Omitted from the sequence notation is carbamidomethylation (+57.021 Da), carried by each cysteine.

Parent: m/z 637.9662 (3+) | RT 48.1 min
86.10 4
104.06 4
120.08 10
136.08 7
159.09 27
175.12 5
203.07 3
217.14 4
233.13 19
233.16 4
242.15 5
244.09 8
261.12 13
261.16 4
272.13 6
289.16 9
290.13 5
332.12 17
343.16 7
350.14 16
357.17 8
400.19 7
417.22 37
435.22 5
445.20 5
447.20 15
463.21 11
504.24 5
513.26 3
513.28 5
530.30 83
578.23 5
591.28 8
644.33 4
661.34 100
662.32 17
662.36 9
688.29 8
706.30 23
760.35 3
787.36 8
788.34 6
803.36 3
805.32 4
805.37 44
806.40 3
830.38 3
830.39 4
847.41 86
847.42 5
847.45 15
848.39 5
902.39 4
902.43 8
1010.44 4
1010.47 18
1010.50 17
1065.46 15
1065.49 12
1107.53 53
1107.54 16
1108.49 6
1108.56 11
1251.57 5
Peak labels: 175.12 = y(1) | 289.16 = y(2) | 417.22 = y(3) | 530.30 = y(4) | 661.34 = y(5) | 847.42 = y(6) | 1010.50 = y(7) | 1107.54 = y(8) | 203.07 = b(2) | 350.14 = b(3) | 463.21 = b(4) | 591.28 = b(5) | 706.30 = b(6) | 805.37 = b(7) | 902.43 = b(8) | 1065.49 = b(9) | 1251.57 = b(10) | 272.13 = y(2)-NH3 | 400.19 = y(3)-NH3 | 513.28 = y(4)-NH3 | 644.33 = y(5)-NH3 | 830.39 = y(6)-NH3 | 332.12 = b(3)-H2O | 445.20 = b(4)-H2O | 688.29 = b(6)-H2O | 787.36 = b(7)-H2O | 788.34 = b(7)-NH3 | 233.13 = int(PY-CO) | 233.16 = int(FL-CO) | 242.15 = int(LQ) | 244.09 = int(QD) | 261.12 = int(PY) | 261.16 = int(FL) | 343.16 = int(QDV) | 357.17 = int(LQD) | 447.20 = int(PYW) | 120.08 = Imm-F | 136.08 = Imm-Y | 159.09 = Imm-W
Peptide matches:
1. N(+0.98)SFLQDVPYWMLQNR (0.99)
Modified residues: deamidation on N1
Mass error: -11.4 ppm
Intensity explained: 67%
Observed mass: 1910.877 Da

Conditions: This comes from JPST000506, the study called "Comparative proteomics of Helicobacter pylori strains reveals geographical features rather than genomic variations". The sample: organism: Helicobacter pylori. Digestion enzyme: trypsin.